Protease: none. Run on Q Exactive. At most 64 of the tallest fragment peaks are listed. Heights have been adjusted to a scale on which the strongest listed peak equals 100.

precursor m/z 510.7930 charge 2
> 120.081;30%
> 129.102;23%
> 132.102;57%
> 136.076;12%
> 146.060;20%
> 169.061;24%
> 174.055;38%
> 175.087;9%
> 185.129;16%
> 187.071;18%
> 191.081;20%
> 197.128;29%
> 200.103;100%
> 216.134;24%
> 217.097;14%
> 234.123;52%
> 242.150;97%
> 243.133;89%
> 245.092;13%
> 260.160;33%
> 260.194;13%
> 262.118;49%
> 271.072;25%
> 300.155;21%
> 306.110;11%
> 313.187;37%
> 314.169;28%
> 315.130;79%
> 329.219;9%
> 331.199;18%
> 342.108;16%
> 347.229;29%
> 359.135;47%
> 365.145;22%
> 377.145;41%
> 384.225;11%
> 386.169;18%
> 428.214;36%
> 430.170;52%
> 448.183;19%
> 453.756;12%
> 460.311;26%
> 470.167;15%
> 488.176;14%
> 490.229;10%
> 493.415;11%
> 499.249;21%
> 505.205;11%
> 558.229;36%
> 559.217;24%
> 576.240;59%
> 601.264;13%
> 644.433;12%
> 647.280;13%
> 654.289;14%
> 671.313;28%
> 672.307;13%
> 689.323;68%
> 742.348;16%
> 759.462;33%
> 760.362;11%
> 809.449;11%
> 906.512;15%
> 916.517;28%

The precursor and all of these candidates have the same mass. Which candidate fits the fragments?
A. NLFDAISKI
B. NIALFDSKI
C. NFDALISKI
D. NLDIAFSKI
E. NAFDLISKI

C (NFDALISKI). Matches (b and y ions) = 6 for A, 4 for B, 10 for C, 4 for D and 6 for E.

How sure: very high, 99%
Fragment matches:
- y1, 132.102
- y2, 260.194
- y3, 347.229
- y4, 460.311
- y6, 644.433
- y7, 759.462
- y8, 906.512
- b2, 262.118
- b3, 377.145
- b4, 448.183
- y3-H2O, 329.219
- b2-NH3, 245.092
- b3-H2O, 359.135
- b4-H2O, 430.170
- a2, 234.123
- internal-DAL, 300.155
- imm F, 120.081